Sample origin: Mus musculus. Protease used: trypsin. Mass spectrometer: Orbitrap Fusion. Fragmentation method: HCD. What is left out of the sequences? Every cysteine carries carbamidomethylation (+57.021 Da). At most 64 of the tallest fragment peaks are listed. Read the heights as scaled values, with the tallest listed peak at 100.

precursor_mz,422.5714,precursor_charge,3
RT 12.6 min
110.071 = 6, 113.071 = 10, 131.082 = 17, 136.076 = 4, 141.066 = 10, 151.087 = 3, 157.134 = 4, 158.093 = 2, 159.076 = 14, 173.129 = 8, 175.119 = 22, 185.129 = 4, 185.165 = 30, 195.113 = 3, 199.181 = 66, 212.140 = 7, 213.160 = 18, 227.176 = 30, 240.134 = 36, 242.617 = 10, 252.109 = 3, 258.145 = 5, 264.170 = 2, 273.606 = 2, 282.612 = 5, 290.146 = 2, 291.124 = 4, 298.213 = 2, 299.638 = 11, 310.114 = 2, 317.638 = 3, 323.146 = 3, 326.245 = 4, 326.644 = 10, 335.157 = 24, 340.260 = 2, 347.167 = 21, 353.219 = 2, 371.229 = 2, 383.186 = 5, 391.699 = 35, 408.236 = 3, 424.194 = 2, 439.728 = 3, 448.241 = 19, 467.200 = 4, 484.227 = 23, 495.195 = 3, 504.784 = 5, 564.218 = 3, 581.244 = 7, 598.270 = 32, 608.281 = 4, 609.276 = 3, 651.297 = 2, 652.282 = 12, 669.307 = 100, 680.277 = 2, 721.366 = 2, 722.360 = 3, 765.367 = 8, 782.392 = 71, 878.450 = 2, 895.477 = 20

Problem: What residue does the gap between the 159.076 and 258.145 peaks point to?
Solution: The gap amounts to 99.069; the matching residue is valine (V) at residue mass 99.068.

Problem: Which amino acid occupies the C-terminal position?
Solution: Residue: arginine (R).

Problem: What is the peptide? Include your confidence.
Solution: GTVIIIANHGDR (prob. 99%)

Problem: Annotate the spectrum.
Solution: 110.071 -> immonium H; 131.082 -> a2; 141.066 -> b2-18; 157.134 -> IA-28 internal; 158.093 -> y1-17; 159.076 -> b2; 175.119 -> y1; 185.129 -> IA internal; 185.165 -> VI-28 internal; 199.181 -> II-28 internal; 213.160 -> VI internal; 227.176 -> II internal; 240.134 -> b3-18; 242.617 -> y4^2+; 252.109 -> NH internal; 258.145 -> b3; 290.146 -> y2; 291.124 -> y5-17^2+; 298.213 -> IIA internal; 299.638 -> y5^2+; 310.114 -> HGD internal; 323.146 -> ANH internal; 326.245 -> VII internal; 326.644 -> y6-17^2+; 335.157 -> y6^2+; 340.260 -> III internal; 347.167 -> y3; 353.219 -> b4-18; 371.229 -> b4; 383.186 -> y7-17^2+; 391.699 -> y7^2+; 439.728 -> y8-17^2+; 448.241 -> y8^2+; 467.200 -> y4-17; 484.227 -> y4; 504.784 -> y9^2+; 581.244 -> y5-17; 598.270 -> y5; 651.297 -> y6-18; 652.282 -> y6-17; 669.307 -> y6; 765.367 -> y7-17; 782.392 -> y7; 878.450 -> y8-17; 895.477 -> y8

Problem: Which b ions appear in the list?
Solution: b2, b3 and b4.